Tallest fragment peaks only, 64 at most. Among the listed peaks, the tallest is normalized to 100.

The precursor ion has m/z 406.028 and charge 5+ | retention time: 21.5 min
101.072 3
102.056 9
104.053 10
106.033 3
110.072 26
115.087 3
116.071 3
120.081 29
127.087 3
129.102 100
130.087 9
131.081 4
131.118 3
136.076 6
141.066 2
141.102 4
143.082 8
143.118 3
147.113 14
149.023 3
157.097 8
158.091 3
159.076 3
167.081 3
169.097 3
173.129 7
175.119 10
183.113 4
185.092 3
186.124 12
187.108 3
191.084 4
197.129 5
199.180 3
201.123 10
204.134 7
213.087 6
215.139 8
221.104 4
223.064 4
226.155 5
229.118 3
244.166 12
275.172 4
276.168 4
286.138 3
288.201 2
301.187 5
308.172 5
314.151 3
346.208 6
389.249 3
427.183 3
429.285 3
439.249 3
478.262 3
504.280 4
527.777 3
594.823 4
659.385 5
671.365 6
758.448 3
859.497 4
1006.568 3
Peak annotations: immonium E (102.06), immonium H (110.07), immonium F (120.08), y1-H2O (129.10), y1-NH3 (130.09), a2 (131.08), b2-H2O (141.07), y1 (147.11), b2 (159.08), y2-H2O (186.12), y2-NH3 (187.11), y2 (204.13), y3 (275.17), internal GVE (286.14), y4 (346.21), y7 (659.39), y13^2 (671.37), y8 (758.45), y9 (859.50), y10 (1006.57)
Assignment: TGVELGKPTHFTVNAKAAGK [near certain]
Modified residues: none; Chemical formula: C90H148N26O27; Calculated mass: 2025.1007 Da; Cleavages seen: 10 of 19; Protein match: Filamin-A (FLNA, P21333); Observed mass: 2025.104 Da

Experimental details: The sample was taken from Homo sapiens. Digestion protease: trypsin. Peptides were fragmented with HCD.